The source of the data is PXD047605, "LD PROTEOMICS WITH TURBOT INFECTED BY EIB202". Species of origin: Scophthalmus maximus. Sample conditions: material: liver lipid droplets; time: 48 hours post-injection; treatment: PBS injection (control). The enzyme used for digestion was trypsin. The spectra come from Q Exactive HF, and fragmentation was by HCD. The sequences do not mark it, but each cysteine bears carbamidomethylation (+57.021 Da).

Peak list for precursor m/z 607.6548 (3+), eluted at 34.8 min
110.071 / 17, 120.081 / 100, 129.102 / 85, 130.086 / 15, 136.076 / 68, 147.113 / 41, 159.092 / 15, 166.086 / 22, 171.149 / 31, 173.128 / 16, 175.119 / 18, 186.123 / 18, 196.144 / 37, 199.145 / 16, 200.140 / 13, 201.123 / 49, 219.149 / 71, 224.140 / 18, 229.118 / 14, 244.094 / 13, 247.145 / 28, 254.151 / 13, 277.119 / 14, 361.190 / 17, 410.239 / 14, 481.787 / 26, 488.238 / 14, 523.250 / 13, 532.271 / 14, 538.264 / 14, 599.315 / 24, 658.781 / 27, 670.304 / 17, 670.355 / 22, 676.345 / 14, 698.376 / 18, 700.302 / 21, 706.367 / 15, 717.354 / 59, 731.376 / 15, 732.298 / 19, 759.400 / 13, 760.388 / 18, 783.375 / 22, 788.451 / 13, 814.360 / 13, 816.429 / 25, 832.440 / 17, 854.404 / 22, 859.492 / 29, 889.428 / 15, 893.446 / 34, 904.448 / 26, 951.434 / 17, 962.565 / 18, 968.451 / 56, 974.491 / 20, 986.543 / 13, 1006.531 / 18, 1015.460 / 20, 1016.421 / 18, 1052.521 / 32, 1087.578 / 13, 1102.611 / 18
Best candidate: QIVS[Dehydrated]PYVDEYKEQLK 0.25 or another sequence or form 0.75
Precursor neutral mass: 1819.943 Da
Labelled peaks:
129.102  y1-H2O
136.076  imm Y
717.354  b12++
147.113  y1
1052.521  y8
670.355  b6
224.140  b2-H2O
130.086  y1-NH3
706.367  y11++
410.239  b4